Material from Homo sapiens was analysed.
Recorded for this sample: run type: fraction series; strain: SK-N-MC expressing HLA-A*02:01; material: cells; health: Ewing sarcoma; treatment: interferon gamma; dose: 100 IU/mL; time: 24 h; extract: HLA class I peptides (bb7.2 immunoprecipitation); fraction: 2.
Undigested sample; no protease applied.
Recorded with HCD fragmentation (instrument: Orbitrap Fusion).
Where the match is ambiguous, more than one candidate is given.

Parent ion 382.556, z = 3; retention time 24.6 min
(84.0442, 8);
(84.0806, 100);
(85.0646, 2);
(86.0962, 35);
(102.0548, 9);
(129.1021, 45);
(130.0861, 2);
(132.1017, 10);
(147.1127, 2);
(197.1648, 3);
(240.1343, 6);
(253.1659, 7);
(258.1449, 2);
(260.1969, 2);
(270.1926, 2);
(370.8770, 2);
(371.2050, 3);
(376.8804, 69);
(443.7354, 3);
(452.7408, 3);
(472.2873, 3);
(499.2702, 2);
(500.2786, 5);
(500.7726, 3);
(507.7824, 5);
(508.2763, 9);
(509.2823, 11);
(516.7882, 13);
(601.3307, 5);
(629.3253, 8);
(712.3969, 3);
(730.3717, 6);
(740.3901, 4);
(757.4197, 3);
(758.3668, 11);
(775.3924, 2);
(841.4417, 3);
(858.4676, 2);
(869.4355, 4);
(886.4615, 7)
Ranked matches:
1. KLRETEEKL: 0.99
Theoretical neutral mass: 1144.6452 Da; Share of listed intensity explained: 68%; Backbone bonds with an ion: 5 of 8; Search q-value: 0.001; Protein match: ATPase MORC2 (MORC2, Q9Y6X9); Protein positions: 986-994; Observed mass: 1144.646 Da; Order not shown by the fragments: R3-E6
Explained peaks:
* 84.08 = immonium K-NH3
* 376.88 = parent-NH3^3
* 86.10 = immonium L/I
* 509.28 = y8^2
* 132.10 = y1
* 102.05 = immonium E
* 84.04 = immonium E-H2O
* 886.46 = b7
* 240.13 = int(EK-H2O)
* 507.78 = b8^2
* 869.44 = b7-NH3
* 740.39 = b6-NH3
* 452.74 = y7^2
* 757.42 = b6
* 443.74 = b7^2
* 500.77 = y8-NH3^2
* 270.19 = int(LR)
* 858.47 = a7
* 260.20 = y2
* 258.14 = int(EK)
* 499.27 = b8-NH3^2